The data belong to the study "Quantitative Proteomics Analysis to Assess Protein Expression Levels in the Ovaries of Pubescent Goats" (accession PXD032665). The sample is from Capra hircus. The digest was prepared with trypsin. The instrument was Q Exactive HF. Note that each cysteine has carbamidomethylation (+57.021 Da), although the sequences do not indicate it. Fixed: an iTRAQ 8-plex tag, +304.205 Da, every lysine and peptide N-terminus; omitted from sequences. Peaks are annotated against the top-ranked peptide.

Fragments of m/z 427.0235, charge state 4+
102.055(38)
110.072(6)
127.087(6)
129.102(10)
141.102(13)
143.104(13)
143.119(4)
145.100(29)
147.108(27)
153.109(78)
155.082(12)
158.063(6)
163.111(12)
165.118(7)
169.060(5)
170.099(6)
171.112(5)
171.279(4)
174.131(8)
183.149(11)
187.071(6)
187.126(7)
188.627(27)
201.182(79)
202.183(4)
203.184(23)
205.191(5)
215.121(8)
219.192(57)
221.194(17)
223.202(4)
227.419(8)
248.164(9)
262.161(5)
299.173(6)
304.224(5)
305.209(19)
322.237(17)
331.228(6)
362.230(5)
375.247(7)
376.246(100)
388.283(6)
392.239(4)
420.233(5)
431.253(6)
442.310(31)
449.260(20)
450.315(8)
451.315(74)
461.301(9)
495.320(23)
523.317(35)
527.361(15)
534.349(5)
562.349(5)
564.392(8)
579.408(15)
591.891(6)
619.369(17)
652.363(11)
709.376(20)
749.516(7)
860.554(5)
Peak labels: y1 +K = 451.315 | y4^2 +KLG = 527.361 | y5^2 +E = 591.891 | b1 +A = 376.246 | b2 +F = 523.317 | b3 +E = 652.363 | b6-NH3^2 = 619.369 | a2 = 495.320 | Imm-E = 102.055 | intact tag = 305.209
Putative peptide: AFEKLGK
Confidence: 0.95
Bonds covered: 4 of 6
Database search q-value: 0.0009
Observed mass: 1704.065 Da